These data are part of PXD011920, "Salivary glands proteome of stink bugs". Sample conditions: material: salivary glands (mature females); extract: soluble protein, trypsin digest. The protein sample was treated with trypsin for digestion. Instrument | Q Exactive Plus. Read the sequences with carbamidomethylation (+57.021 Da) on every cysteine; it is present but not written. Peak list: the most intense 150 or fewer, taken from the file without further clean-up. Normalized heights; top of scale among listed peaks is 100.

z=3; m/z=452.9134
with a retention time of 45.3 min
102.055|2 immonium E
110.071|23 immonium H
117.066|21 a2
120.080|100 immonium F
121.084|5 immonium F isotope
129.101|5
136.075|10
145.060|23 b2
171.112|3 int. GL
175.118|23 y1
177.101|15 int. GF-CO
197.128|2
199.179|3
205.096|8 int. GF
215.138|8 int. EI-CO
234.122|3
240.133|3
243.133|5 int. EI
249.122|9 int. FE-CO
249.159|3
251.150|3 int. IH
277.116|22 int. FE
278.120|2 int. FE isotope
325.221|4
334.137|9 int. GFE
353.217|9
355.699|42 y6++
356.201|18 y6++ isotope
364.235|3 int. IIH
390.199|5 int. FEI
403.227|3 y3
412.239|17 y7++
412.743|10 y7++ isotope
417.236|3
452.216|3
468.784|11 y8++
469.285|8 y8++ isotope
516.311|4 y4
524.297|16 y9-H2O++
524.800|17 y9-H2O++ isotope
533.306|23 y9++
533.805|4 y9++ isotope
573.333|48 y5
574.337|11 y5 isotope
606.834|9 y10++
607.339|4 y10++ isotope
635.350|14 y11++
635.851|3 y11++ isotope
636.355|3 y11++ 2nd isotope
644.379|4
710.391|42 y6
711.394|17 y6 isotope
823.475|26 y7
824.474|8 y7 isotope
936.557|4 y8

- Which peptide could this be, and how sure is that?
  SGFEIIHGLLDR
How sure: 99%

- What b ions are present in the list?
  b2.

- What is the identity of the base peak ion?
  m/z 120.080 is assigned as immonium F, that is, the immonium ion of phenylalanine.

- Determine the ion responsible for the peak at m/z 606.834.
  The peak at m/z 606.834 comes from y10++, that is, the last 10 residues (FEIIHGLLDR), charge 2+.